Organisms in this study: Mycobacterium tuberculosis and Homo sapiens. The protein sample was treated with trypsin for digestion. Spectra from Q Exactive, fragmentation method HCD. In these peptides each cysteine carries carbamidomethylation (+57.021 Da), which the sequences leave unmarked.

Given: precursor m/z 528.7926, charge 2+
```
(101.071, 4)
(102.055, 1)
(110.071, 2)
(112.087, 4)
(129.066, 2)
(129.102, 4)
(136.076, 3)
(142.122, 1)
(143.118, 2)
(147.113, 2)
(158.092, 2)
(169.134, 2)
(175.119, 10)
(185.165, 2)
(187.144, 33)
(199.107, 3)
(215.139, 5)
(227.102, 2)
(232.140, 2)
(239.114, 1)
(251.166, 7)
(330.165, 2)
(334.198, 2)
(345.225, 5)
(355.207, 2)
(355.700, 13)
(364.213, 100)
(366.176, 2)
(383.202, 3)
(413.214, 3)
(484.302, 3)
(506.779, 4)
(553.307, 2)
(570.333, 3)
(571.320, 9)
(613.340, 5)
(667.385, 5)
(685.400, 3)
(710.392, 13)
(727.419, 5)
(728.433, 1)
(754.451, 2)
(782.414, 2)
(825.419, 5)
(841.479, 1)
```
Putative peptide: TLDPERLGR
P(correct): 99%
Alternative assignments: -
Chemical formula: C44H77N15O15
Theoretical neutral mass: 1055.5724 Da
Matched intensity: 80%
Bond coverage: 6 of 8
Organism: Homo sapiens
Residues the ladder does not order: T1-L2, P4-E5
Fragment assignments:
* 364.213 = y6^2
* 187.144 = a2
* 710.392 = y6-17
* 355.700 = y6-17^2
* 175.119 = y1
* 251.166 = y4^2
* 613.340 = y5-17
* 215.139 = b2
* 345.225 = y3
* 825.419 = y7-17
* 727.419 = y6
* 112.087 = immonium R-17
* 484.302 = y4-17
* 413.214 = y7-17^2
* 383.202 = int. PER
* 199.107 = int. PE-28
* 158.092 = y1-17
* 553.307 = int. PERLG
* 355.207 = y6-18^2
* 232.140 = y2
* 330.165 = b3
* 227.102 = int. PE
* 102.055 = immonium E